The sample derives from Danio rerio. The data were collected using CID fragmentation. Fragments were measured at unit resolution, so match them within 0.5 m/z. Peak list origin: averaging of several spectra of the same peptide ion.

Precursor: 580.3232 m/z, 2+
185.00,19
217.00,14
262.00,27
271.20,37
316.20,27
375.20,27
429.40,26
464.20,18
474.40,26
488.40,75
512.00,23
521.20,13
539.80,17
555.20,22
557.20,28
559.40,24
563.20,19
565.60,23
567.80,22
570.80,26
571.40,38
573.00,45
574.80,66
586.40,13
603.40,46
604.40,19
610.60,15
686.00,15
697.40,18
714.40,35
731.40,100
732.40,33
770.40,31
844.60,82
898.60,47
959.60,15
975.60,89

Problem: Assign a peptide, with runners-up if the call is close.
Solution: LAMLQEVIDK (prob. 0.99)

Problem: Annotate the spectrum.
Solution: 185.00 -> b2, 262.00 -> y2, 316.20 -> b3, 375.20 -> y3, 429.40 -> b4, 474.40 -> y4, 488.40 -> y8++, 557.20 -> b5, 571.40 -> p-H2O++, 586.40 -> y5-NH3, 603.40 -> y5, 604.40 -> y5 M+1, 731.40 -> y6, 732.40 -> y6 M+1, 844.60 -> y7, 898.60 -> b8, 975.60 -> y8

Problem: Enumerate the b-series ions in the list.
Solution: b2, b3, b4, b5 and b8.

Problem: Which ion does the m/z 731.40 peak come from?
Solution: What appears at m/z 731.40 is y6, namely the last 6 residues (QEVIDK), charge 1+.